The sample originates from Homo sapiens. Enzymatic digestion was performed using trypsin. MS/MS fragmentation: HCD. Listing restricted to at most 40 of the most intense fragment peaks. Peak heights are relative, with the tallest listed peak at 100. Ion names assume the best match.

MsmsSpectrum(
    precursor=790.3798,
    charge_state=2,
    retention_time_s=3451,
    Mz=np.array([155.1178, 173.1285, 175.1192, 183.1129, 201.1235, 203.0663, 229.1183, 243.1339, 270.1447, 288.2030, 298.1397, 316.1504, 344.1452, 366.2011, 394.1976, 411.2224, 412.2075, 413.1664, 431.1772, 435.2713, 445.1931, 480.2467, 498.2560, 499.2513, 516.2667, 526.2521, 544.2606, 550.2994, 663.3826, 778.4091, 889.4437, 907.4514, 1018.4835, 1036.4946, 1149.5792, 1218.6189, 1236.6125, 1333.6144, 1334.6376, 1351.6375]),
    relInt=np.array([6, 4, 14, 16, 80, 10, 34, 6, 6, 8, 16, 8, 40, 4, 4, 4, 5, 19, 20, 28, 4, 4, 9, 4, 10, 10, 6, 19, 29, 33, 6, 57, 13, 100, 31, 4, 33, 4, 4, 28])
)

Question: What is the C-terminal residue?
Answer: Arginine, symbol R.

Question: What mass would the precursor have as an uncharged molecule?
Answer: 1578.745 Da, which is the difference m/z − 1.00728 multiplied by 2.

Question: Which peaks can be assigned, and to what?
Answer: 175.1192 is y1, 288.2030 is y2, 435.2713 is y3, 550.2994 is y4, 663.3826 is y5, 778.4091 is y6, 907.4514 is y7, 1036.4946 is y8, 1149.5792 is y9, 1236.6125 is y10, 1351.6375 is y11, 229.1183 is b2, 344.1452 is b3, 431.1772 is b4, 544.2606 is b5, 889.4437 is y7-H2O, 1018.4835 is y8-H2O, 413.1664 is b4-H2O, 526.2521 is b5-H2O, 201.1235 is a2, 316.1504 is a3, 516.2667 is a5, 203.0663 is internal-DS, 243.1339 is internal-LE, 445.1931 is internal-DSLE

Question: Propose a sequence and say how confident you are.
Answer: N(+0.98)LDSLEEDLDFLR
Conf.: 99%

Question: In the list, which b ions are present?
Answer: b2, b3, b4 and b5.